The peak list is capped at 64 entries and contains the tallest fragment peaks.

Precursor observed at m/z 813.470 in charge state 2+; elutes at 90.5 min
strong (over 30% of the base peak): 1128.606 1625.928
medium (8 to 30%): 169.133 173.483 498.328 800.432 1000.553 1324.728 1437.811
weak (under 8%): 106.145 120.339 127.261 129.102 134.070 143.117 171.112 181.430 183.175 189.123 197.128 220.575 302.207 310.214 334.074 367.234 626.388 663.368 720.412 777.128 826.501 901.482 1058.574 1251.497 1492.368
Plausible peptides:
1) KIMDQAITVGAPVIGL	90%
PTMs: none | Molecular formula: C73H128N18O21S | Calculated mass: 1624.9222 Da | Explained intensity: 85% | From protein: Propionyl-CoA carboxylase beta chain, mitochondrial (PCCB, P05166) | Observed mass: 1624.925 Da | Residues whose order the peaks leave open: K1-I7, G10-A11, P12-V13, G15-L16
Marked peaks: {"169.133": "PV-CO internal", "171.112": "y2-H2O", "189.123": "y2", "197.128": "PV internal", "302.207": "y3", "310.214": "PVI internal", "367.234": "PVIG internal", "498.328": "y5", "626.388": "y7", "800.432": "b7", "826.501": "y9", "901.482": "b8", "1000.553": "b9", "1128.606": "b11", "1324.728": "b13", "1437.811": "b14", "1625.928": "parent"}

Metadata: Species: Homo sapiens. Sample details: run type: fraction series; strain: SK-N-MC expressing HLA-A*02:01; material: cells; health: Ewing sarcoma; treatment: untreated; extract: HLA class I peptides (bb7.2 immunoprecipitation); fraction: 2. Was there a digestion step? No, the peptides were measured without protease treatment. Data acquired on Orbitrap Fusion.